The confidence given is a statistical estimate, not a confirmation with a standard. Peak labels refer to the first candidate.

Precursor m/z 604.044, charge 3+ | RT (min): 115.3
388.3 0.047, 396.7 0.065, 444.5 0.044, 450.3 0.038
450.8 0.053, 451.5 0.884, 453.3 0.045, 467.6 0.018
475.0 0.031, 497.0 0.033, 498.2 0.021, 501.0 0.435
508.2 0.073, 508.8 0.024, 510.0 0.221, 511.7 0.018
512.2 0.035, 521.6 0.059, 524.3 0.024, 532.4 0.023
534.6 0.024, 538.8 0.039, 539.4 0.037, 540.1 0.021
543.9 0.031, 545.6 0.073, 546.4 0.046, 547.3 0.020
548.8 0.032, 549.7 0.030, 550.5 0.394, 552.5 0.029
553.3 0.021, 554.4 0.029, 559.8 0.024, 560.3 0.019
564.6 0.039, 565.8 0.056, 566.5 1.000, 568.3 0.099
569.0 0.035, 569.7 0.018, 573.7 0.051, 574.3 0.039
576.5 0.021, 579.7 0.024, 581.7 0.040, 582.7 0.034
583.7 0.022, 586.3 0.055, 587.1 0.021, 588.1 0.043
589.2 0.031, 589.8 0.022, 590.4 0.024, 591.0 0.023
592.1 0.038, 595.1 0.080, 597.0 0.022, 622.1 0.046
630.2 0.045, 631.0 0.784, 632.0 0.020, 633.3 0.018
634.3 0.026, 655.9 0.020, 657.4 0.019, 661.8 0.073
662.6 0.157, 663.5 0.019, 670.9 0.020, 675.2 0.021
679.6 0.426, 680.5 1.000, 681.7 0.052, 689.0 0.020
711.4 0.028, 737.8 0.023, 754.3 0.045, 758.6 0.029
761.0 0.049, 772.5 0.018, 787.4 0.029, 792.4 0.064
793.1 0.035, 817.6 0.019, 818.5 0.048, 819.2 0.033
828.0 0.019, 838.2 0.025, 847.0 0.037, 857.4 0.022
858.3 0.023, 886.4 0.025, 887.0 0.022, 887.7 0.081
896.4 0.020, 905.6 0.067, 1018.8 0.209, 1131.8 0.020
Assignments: 451.5 y1 +K[TMTpro] | 550.5 y2 +V | 679.6 y3 +E | 905.6 b6 | 1018.8 b7 +L | 510.0 b7^2 | 1131.8 b8 +I | 566.5 b8^2 | 631.0 b9^2 +E | 680.5 b10^2 +V | 662.6 y3-NH3 | 501.0 b7-H2O^2 | 887.7 b6-H2O or y5-H2O | 663.5 y3-NH3+i
Assignment: [TMTpro]-LATDLSLIEVK[TMTpro] - 0.99
PTMs: a TMTpro tag on the N-terminus and a TMTpro tag on K11; Formula: C70[13C]14H146N14[15N]4O24; Bonds covered: 5 of 10; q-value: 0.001; Order taken from the database: L1-S6

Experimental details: Biological source: Mus musculus. Conditions of this sample: material: retina; mixed conditions: nine mouse strains at 4, 12 and 18 months, both sexes, plus pooled carrier channel. Enzyme used for proteolysis: trypsin. The peptide ions were fragmented by CID; the mass spectrometer was Orbitrap Eclipse. Fragments were measured at unit resolution, so match them within 0.5 m/z.